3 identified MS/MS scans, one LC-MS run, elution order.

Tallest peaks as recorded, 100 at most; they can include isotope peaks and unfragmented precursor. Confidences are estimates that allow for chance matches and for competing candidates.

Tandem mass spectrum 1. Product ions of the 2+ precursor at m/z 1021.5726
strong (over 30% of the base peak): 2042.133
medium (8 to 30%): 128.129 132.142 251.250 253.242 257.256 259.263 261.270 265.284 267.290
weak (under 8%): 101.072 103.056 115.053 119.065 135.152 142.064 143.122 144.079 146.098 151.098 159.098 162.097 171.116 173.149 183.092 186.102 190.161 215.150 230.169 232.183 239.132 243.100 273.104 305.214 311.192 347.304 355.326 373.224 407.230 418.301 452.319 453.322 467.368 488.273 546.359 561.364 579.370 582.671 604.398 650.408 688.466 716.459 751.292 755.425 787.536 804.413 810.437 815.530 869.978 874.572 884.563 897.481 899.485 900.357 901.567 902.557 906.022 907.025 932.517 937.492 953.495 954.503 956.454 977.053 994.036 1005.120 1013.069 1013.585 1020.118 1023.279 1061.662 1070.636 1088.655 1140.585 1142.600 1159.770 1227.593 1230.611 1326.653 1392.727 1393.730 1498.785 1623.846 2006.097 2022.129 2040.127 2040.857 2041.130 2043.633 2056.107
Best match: (tmtpro)-LQGIVSWGSGCAQK(tmtpro)
ID confidence: good
Competing matches: nothing close
Explained peaks: 101.072 Imm-Q; 128.129 tag reporter; 132.142 tag reporter; 135.152 tag reporter; 305.214 tag ion; 418.301 b1; 546.359 b2; 579.370 y2; 650.408 y3; 688.466 a4; 716.459 b4; 787.536 a5; 804.413 y13-NH3++; 810.437 y5; 815.530 b5; 874.572 a6; 884.563 b6-H2O; 897.481 y6; 902.557 b6; 937.492 y7-NH3; 954.503 y7; 1013.069 precursor-NH3++; 1070.636 b7-H2O; 1088.655 b7; 1140.585 y8; 1227.593 y9; 1392.727 b11; 1393.730 b11 isotope; 2042.133 precursor

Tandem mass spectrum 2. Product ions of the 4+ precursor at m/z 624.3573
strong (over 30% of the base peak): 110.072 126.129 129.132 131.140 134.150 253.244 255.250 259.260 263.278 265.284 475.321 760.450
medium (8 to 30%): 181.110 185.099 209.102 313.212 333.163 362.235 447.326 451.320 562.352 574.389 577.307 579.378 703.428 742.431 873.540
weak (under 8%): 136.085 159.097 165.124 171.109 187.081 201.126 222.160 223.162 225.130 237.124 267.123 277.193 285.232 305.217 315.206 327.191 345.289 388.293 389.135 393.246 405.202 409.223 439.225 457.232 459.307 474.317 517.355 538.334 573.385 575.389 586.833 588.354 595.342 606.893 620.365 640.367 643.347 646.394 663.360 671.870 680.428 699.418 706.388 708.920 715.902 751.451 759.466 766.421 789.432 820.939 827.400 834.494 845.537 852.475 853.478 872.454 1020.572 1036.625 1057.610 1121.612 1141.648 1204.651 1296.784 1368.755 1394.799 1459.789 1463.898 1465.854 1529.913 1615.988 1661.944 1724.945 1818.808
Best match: (tmtpro)-GIVEGLM(ox)TTVHAITATQK(tmtpro)
ID confidence: firm
Competing matches: nothing close
Explained peaks: 110.072 Imm-H; 126.129 tag reporter; 129.132 tag reporter; 131.140 tag reporter; 134.150 tag reporter; 362.235 b1; 447.326 a2; 451.320 y1; 475.321 b2; 562.352 y2-NH3; 574.389 b3; 575.389 b3 isotope; 579.378 y2; 680.428 y3; 703.428 b4; 742.431 b5-H2O; 751.451 y4; 760.450 b5; 834.494 y5-H2O; 845.537 a6; 873.540 b6; 1020.572 b7; 1036.625 y7; 1121.612 b8; 1204.651 b9-H2O; 1394.799 b11-CH4SO

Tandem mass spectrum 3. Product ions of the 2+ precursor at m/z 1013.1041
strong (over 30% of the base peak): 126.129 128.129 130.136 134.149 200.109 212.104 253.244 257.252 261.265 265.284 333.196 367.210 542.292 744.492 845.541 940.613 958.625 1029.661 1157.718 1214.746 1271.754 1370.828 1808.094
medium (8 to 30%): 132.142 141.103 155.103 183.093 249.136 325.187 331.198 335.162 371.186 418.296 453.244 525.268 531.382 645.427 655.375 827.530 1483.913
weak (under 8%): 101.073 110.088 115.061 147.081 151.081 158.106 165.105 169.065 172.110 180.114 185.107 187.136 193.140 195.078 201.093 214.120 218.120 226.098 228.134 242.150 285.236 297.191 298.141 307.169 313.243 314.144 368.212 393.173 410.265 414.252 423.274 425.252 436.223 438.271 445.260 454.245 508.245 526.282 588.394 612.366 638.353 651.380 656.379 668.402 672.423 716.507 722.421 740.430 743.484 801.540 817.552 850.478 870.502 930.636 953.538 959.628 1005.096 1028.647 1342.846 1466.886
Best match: (tmtpro)-LLGGVTIAQGGVLPNIQA
ID confidence: firm
Competing matches: nothing close
Explained peaks: 126.129 tag reporter; 128.129 tag reporter; 130.136 tag reporter; 132.142 tag reporter; 134.149 tag reporter; 212.104 int PN; 214.120 int GGV; 228.134 int NI; 242.150 int IQ; 314.144 int AQGG; 325.187 int LPN; 331.198 y3; 418.296 b1; 438.271 int LPNI; 453.244 int PNIQ; 454.245 int PNIQ isotope; 525.268 y5-NH3; 531.382 b2; 542.292 y5; 638.353 y6-NH3; 645.427 b4; 655.375 y6; 656.379 y6 isotope; 744.492 b5; 827.530 b6-H2O; 845.541 b6; 940.613 b7-H2O; 958.625 b7; 959.628 b7 isotope; 1029.661 b8; 1157.718 b9; 1214.746 b10; 1271.754 b11; 1370.828 b12; 1466.886 b13-NH3; 1483.913 b13; 1808.094 b16

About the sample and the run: The sample under study is from Cricetulus griseus. Recorded for this sample: run type: fraction series; strain: CHO-K1 GS; material: cells; extract: tryptic peptides, high pH reversed-phase fraction; fraction: fraction 4. Proteins were proteolysed with trypsin. These spectra were measured on timsTOF Pro.